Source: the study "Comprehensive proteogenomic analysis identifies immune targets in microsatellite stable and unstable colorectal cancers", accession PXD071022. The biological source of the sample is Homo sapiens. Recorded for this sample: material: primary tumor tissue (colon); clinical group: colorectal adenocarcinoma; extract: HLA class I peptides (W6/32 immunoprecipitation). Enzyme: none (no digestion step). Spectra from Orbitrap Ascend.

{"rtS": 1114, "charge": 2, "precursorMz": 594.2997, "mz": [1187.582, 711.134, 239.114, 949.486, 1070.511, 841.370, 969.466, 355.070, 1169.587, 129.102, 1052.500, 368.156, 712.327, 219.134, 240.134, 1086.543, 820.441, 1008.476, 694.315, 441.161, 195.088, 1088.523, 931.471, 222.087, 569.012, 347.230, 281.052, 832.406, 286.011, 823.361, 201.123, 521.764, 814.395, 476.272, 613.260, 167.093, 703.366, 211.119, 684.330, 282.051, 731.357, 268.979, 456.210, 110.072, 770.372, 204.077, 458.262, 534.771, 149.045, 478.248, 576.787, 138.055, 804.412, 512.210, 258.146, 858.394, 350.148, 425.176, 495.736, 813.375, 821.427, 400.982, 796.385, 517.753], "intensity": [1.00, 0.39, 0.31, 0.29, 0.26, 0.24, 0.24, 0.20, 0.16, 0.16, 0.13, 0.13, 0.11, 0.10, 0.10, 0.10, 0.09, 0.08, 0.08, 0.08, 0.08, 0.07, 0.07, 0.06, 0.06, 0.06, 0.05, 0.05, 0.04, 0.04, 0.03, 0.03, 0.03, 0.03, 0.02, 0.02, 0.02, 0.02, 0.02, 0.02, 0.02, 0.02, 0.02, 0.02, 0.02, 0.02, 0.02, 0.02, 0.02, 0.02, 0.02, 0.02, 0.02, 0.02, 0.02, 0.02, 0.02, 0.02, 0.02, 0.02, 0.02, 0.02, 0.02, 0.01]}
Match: THEGSTVEKTV
How sure: very strong
Modifications: none
Intensity explained: 47%
Backbone bonds with an ion: 10 of 10
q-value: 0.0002
Marked peaks: [(219.134, "y2"), (347.230, "y3"), (476.272, "y4"), (820.441, "y8"), (949.486, "y9"), (1086.543, "y10"), (239.114, "b2"), (368.156, "b3"), (425.176, "b4"), (512.210, "b5"), (613.260, "b6"), (712.327, "b7"), (841.370, "b8"), (969.466, "b9"), (1070.511, "b10"), (201.123, "y2-H2O"), (458.262, "y4-H2O"), (931.471, "y9-H2O"), (534.771, "y10-H2O^2"), (350.148, "b3-H2O"), (694.315, "b7-H2O"), (823.361, "b8-H2O"), (1052.500, "b10-H2O"), (211.119, "a2"), (684.330, "a7"), (813.375, "a8"), (240.134, "internal EK-H2O"), (258.146, "internal EK"), (110.072, "immonium H")]